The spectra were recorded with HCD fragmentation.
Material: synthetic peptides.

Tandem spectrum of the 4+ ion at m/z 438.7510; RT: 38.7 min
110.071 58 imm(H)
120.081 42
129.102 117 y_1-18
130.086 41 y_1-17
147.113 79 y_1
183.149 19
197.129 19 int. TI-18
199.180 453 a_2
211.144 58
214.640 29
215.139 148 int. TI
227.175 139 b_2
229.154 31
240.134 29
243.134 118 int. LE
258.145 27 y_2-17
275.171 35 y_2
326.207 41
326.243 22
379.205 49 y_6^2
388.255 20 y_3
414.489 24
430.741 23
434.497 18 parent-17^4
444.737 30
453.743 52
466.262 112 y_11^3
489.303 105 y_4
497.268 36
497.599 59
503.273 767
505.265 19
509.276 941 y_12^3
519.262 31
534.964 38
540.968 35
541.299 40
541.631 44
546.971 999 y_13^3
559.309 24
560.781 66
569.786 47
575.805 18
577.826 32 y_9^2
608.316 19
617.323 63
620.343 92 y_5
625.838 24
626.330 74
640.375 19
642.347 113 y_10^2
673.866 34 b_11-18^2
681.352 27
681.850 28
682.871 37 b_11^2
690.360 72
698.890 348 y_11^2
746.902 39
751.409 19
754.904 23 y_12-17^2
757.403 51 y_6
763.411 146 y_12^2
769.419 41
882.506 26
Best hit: LLELERLQHMTIQK 0.99
Chemical formula: C77H134N22O22S
Monoisotopic mass: 1750.9764 Da
Cleavages seen: 11 of 13
Measured neutral mass: 1750.975 Da
Stretches of unproven order: R6-Q8